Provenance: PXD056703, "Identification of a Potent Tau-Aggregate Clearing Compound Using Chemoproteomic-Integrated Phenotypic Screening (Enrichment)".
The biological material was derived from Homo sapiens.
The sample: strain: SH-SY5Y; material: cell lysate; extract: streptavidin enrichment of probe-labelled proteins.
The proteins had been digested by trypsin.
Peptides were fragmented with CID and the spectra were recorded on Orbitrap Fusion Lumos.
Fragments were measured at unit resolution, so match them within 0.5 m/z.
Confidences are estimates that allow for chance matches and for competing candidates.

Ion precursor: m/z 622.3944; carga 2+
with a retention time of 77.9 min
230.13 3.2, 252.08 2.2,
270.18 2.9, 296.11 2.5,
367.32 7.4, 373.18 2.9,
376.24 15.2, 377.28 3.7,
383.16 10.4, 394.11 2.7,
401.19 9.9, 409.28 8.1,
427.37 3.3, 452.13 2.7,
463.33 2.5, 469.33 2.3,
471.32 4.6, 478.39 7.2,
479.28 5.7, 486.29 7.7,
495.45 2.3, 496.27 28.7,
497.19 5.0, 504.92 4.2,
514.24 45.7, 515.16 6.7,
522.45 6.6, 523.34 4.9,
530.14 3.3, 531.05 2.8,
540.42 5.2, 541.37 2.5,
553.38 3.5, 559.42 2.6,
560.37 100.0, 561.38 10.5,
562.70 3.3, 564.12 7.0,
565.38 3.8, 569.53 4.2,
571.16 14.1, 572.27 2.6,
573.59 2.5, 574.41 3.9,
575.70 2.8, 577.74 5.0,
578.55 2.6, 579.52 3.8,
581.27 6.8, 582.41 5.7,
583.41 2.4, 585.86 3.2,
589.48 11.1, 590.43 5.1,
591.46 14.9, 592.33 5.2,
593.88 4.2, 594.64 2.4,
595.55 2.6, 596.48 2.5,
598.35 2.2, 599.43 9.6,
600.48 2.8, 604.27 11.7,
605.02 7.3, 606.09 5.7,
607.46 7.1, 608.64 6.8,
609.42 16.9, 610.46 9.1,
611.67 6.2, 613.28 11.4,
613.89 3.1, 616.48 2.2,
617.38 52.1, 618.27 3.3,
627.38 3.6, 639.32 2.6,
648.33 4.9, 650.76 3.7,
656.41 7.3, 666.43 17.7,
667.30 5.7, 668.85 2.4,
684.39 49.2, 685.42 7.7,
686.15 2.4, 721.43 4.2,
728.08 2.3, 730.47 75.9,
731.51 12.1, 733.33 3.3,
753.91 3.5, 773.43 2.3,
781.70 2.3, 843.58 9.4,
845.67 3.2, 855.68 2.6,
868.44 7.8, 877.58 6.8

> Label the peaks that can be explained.
b3-H2O	270.18
a4	373.18
y1	376.24
y1 iso1	377.28
b4-H2O	383.16
b4	401.19
y2	463.33
b5-H2O	496.27
b5-H2O iso1	497.19
b5	514.24
b5 iso1	515.16
y3	560.37
y3 iso1	561.38
a6 or y4-H2O	599.43
b6-H2O	609.42
p-H2O^2+	613.28
y4	617.38
y4 iso1	618.27
b6	627.38
b7-H2O	666.43
b7-H2O iso1	667.30
b7	684.39
b7 iso1	685.42
y5	730.47
y5 iso1	731.51
y6	843.58
b9	868.44

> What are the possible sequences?
LSSLIIGPSK[TMT6plex]
Estimated probability: 99%

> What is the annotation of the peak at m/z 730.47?
You are looking at y5 at m/z 730.47, which corresponds to the last 5 residues (IGPSK), charge 1+.